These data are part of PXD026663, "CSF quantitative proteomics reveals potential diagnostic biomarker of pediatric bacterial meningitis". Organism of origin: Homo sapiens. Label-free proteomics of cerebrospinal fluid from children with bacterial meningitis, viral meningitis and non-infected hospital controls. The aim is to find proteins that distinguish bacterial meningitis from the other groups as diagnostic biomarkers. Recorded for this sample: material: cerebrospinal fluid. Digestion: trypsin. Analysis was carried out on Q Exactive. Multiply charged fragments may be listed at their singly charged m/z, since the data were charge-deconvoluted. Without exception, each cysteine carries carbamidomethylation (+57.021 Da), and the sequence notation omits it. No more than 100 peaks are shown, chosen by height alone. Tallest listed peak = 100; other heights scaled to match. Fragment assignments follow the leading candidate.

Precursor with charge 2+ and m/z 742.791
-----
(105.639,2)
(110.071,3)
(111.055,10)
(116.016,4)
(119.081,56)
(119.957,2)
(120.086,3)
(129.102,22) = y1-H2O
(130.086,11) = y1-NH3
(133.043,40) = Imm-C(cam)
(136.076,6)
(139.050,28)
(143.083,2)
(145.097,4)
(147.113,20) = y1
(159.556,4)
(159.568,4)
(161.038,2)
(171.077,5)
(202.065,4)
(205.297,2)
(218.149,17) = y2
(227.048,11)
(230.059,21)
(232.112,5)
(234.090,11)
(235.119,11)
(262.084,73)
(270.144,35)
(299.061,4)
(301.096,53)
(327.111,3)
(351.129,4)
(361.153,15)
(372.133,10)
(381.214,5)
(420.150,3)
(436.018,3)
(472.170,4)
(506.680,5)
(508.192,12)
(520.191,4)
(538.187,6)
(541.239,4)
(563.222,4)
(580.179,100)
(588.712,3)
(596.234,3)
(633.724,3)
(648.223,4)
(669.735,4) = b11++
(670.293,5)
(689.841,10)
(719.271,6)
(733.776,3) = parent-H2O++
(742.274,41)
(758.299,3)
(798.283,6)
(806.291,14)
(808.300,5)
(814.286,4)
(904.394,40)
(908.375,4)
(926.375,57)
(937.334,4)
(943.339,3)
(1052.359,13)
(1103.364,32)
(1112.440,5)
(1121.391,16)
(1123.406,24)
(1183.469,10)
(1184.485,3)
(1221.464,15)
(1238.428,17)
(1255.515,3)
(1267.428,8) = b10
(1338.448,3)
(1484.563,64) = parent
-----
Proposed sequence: KCSCAPDCCQAK [tentative]
Neutral mass: 1483.567 Da